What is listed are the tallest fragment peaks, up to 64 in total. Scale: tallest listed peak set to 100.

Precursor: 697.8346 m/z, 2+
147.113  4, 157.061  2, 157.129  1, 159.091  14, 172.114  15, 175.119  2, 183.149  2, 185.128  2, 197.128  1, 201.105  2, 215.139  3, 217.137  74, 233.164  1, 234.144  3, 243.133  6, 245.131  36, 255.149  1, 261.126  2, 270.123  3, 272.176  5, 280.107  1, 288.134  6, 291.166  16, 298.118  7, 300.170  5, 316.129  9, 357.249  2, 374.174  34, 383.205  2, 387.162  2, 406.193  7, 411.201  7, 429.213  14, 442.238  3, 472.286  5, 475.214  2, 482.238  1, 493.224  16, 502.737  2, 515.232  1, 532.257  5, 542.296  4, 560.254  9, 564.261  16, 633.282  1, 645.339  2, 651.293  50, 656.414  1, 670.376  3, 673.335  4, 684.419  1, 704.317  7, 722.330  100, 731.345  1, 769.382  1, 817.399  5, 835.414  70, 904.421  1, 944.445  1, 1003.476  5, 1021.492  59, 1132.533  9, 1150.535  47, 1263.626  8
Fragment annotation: y1 = 147.11, y2 = 234.14, y3 = 291.17, y4 = 406.19, y5 = 493.22, y6 = 564.26, y7 = 651.29, y8 = 722.33, y9 = 835.41, y10 = 1021.49, y11 = 1150.54, y12 = 1263.63, b2 = 245.13, b3 = 374.17, b4 = 560.25, b5 = 673.34, y5-18 = 475.21, y7-18 = 633.28, y8-18 = 704.32, y9-18 = 817.40, y10-18 = 1003.48, y10-17^2+ = 502.74, y11-18 = 1132.53, a2 = 217.14, a4 = 532.26, a5 = 645.34, int LA = 185.13, int LE-28 = 215.14, int LE = 243.13, int WL-28 = 272.18, int EW-28 = 288.13, int EW-18 = 298.12, int WL = 300.17, int EW = 316.13, int LEW-18 = 411.20, int LEW = 429.21, int LEWL = 542.30, W immonium = 159.09
Matches:
1. MLEWLASASDGSK (99%)
Modifications: none | Monoisotopic mass: 1393.6548 Da | Error: -0.1 ppm | Explained intensity: 91% | Bonds covered: 12 of 12 | Residues the ladder does not order: none
Probable second peptide in the scan: RDDPLTAIIAHTDPSEPLK, 3+, precursor 697.04. Ions: y3 = 357.25, b3 = 387.16, y6 = 670.38, b7 = 769.38

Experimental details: The material is from Arabidopsis thaliana. Protein digestion was performed with trypsin.